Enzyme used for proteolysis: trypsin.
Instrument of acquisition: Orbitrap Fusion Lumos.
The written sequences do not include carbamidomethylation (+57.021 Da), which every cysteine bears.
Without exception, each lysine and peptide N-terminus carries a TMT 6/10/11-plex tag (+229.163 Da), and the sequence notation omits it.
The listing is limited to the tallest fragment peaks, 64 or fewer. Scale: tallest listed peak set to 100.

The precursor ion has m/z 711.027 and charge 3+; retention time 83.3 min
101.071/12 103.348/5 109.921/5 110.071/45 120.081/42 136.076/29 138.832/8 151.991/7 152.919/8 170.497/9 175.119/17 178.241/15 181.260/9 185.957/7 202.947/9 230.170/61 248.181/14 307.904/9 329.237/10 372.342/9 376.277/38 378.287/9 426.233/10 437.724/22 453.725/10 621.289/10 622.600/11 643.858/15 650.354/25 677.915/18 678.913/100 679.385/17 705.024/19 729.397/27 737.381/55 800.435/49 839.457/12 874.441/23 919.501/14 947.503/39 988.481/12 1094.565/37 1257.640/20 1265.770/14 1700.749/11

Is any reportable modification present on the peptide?
No modification to report.

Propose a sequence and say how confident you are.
{"LEQEAFFYHSNCK": "99%"}

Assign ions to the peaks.
101.07 -> imm. Q | 110.07 -> imm. H | 120.08 -> imm. F | 136.08 -> imm. Y | 230.17 -> intact tag | 376.28 -> y1 | 437.72 -> y5++ | 650.35 -> y3 | 705.02 -> parent-H2O+++ | 729.40 -> b4 | 737.38 -> y4 | 800.44 -> b5 | 874.44 -> y5 | 947.50 -> b6 | 1094.57 -> b7 | 1257.64 -> b8

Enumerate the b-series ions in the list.
b4, b5, b6, b7 and b8.